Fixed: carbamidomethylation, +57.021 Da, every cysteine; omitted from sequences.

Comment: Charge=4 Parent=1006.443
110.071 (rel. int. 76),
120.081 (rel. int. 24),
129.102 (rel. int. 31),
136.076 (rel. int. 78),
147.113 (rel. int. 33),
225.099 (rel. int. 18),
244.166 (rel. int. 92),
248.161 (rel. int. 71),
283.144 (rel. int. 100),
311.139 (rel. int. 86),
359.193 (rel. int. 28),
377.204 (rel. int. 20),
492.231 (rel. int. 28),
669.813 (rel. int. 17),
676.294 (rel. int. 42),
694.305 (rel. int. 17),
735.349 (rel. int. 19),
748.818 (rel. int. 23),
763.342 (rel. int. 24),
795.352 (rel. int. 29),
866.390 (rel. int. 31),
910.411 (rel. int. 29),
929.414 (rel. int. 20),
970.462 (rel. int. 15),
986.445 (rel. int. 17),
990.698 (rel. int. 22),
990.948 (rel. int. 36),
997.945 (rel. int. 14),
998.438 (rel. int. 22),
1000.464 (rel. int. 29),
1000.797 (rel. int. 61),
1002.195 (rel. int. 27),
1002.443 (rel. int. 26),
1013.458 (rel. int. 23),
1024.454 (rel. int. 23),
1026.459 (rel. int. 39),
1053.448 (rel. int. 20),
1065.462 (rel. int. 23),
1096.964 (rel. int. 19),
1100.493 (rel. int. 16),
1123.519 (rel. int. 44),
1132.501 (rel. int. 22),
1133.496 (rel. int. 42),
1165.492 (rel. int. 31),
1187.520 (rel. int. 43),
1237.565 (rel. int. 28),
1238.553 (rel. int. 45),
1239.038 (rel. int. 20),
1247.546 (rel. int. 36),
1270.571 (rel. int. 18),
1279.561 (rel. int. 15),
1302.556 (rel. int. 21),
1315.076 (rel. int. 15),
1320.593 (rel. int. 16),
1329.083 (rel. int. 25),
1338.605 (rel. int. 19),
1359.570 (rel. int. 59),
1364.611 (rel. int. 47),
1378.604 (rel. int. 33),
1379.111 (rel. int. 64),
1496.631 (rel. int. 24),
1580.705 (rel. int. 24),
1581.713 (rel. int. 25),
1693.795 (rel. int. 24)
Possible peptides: {"YFLSDHFNVNTQNIHSYIM(ox)GEHGDSSFATW(ox)DETK": "near certain"}
Modifications: oxidation on M19 and oxidation on W30 | Neutral mass: 4021.743 Da
Annotation:
ion	m/z
a2	283.144
b2	311.139
immonium Y	136.076
immonium H	110.071
y2	248.161
y12	1359.570
b9	1123.519
y10	1187.520
y20-CH4SO++	1133.496
y5-H2O	676.294
y1	147.113
y1-H2O	129.102
y20++	1165.492
y7	866.390
b7	910.411
y6	795.352
b10	1237.565
y4	492.231
y3-H2O	359.193
prec-NH3++++	1002.195
prec-NH3++++ 13C	1002.443
b13 13C	1581.713
b14	1693.795
b6	763.342
b13	1580.705
y13	1496.631
immonium F	120.081
y13++	748.818
y8	1013.458
b8	1024.454
y11	1302.556
y24+++	929.414
y18++	1053.448
y3	377.204
y19++	1096.964
a6	735.349
b11	1338.605
internal HS	225.099
b11++	669.813
y5	694.305
b11-H2O	1320.593
y9	1100.493

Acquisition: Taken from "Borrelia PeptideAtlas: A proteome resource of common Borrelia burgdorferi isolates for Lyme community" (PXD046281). The sample is from Borreliella burgdorferi. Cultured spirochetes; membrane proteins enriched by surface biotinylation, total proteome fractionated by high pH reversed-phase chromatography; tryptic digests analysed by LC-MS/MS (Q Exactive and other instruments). Sample details: run type: fraction series; strain: B31-5A4; extract: total proteome, high pH reversed-phase fractionation; fraction: fraction 6.